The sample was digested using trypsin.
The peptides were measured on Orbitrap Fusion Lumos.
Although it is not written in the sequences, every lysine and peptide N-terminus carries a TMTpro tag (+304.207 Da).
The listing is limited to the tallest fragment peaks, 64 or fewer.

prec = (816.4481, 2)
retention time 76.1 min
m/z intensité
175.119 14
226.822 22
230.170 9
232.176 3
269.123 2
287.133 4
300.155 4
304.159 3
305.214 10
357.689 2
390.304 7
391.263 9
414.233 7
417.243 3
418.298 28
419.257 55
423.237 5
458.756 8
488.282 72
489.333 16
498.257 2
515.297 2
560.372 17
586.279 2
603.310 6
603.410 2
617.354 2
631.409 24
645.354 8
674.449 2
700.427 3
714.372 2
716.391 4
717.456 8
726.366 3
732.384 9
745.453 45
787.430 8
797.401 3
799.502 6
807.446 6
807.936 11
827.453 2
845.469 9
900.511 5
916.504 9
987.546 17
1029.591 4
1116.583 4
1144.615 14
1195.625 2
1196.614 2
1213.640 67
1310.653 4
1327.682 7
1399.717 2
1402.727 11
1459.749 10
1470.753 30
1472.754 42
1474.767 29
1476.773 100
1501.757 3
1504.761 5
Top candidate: NPESLALDAIER
How sure: 0.99
Modifications: only the fixed ones
Chemical formula: C64[13C]7H119N17[15N]2O24
Calculated mass: 1630.8851 Da
Precursor mass error: -2.1 ppm
Matched intensity: 44%
Precursor neutral mass: 1630.882 Da
Ions assigned: y1 (175.119), y2 (304.159), y3 (417.243), y4 (488.282), y5 (603.310), y6 (716.391), y7 (787.430), y8 (900.511), y9 (987.546), y10 (1116.583), y11 (1213.640), b1 (419.257), b3 (645.354), b4 (732.384), b5 (845.469), b6 (916.504), b7 (1029.591), b8 (1144.615), y2-NH3 (287.133), y5-NH3 (586.279), y11-H2O (1195.625), y11-NH3 (1196.614), b4-H2O (714.372), b5-H2O (827.453), a1 (391.263), a3 (617.354), prec-H2O(2+) (807.446), prec-NH3(2+) (807.936), ALD internal (300.155), PESLA internal (498.257), cleaved tag (305.214)